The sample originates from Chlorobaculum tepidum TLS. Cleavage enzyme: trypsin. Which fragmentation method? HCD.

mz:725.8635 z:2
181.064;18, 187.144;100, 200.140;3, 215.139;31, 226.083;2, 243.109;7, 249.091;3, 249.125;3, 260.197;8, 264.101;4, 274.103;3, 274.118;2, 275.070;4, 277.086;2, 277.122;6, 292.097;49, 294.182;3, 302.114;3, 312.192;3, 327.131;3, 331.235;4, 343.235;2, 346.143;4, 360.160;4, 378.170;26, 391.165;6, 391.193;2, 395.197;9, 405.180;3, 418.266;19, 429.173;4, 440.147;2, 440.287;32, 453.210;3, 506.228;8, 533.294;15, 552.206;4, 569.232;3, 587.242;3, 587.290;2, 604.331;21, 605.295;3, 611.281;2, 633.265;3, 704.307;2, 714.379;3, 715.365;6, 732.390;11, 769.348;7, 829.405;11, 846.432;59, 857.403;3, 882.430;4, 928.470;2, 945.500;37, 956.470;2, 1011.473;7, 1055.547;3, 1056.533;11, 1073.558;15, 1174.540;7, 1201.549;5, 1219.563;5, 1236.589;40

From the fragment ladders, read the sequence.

The precursor ion (m/z 725.8635, charge 2+) has a neutral mass of 1449.712 Da.

y ions: C-terminus first, starting mass water plus a proton (19.018):
y2 260.197: +241.179 = possibly K + L/I (order not shown)
y3 331.235: +71.038 = A
y4 418.266: +87.031 = S
y5 533.294: +115.028 = D
y6 604.331: +71.037 = A
y7 732.390: +128.059 = Q
y8 846.432: +114.042 = N
y9 945.500: +99.068 = V
y10 1073.558: +128.058 = Q
y11 1236.589: +163.031 = M(+31.99)
How far from the last y ion to MH+? 214.13 = possibly L/I + T (order not shown)

b-ion ladder, read starting at the N-terminus, from a single proton (1.007):
b2 215.139: +214.132 = possibly L/I + T (order not shown)
b3 378.170: +163.031 = M(+31.99)
b4 506.228: +128.058 = Q
b5 605.295: +99.067 = V

Result: [214.132 Da]M[Dioxidation]QVNQADSA[241.179 Da], incomplete where a mass is shown.

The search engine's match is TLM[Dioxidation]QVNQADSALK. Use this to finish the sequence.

The gap of 214.132 is TL, calculated 214.132.
The gap of 241.179 is LK, calculated 241.179.
The peptide's calculated mass is 1449.713 Da.

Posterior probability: 90%
Assignments:
ion	m/z
y2	260.197
y3	331.235
y4	418.266
y5	533.294
y6	604.331
y7	732.390
y8	846.432
y9	945.500
y10	1073.558
y11	1236.589
b2	215.139
b3	378.170
b4	506.228
b5	605.295
y7-H2O	714.379
y7-NH3	715.365
y8-NH3	829.405
y9-NH3	928.470
y10-H2O	1055.547
y10-NH3	1056.533
y11-NH3	1219.563
b3-H2O	360.160
b5-H2O	587.290
a2	187.144
int NQ	243.109
int LM[Dioxidation]-CO	249.125
int M[Dioxidation]Q-CO	264.101
int ADS	274.103
int LM[Dioxidation]	277.122
int M[Dioxidation]Q	292.097
int M[Dioxidation]QV	391.165
int LM[Dioxidation]Q	405.180
int NQAD	429.173